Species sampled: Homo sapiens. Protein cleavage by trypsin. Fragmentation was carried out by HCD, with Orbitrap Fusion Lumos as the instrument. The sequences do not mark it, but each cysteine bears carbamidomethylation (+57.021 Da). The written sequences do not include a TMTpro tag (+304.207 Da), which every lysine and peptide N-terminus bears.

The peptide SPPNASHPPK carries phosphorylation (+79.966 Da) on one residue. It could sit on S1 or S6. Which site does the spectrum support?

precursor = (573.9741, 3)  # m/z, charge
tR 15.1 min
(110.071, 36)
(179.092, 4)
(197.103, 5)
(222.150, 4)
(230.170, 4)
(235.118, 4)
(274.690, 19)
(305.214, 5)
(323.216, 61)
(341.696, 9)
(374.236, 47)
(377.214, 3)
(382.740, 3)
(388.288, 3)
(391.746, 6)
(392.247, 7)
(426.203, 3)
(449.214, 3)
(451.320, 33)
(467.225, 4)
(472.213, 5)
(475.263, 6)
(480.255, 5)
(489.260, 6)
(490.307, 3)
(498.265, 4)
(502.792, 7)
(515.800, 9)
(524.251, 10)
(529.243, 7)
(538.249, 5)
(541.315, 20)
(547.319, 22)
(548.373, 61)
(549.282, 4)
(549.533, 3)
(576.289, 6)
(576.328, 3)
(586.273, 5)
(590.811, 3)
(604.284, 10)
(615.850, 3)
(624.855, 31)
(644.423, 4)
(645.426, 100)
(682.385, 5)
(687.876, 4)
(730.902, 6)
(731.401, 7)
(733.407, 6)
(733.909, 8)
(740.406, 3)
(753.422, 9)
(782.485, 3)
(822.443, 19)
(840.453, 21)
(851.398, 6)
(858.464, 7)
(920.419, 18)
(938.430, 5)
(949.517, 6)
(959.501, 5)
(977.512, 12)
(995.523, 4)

Ion(s) b1+ at 472.213, y9++ at 624.855 and b5+ at 851.398: match for S1, no match for S6. The site is S1, that is, S[+79.9663]PPNASHPPK.

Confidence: 0.99
Ions assigned: 110.071 is imm(H) | 235.118 is HP internal | 274.690 is y2++ | 305.214 is cleaved tag | 323.216 is y3++ | 391.746 is y4++ | 451.320 is y1+ | 467.225 is PPNAS internal | 472.213 is b1+ | 489.260 is b7-H3PO4++ | 529.243 is b7-H2O++ | 538.249 is b7++ | 541.315 is precursor-H3PO4+++ | 548.373 is y2+ | 576.328 is y8++ | 604.284 is PPNASH internal | 615.850 is y9-H2O++ | 624.855 is y9++ | 645.426 is y3+ | 682.385 is b4-H3PO4+ | 753.422 is b5-H3PO4+ | 782.485 is y4+ | 840.453 is b6-H3PO4+ | 851.398 is b5+ | 920.419 is b6-H2O+ | 938.430 is b6+ | 977.512 is b7-H3PO4+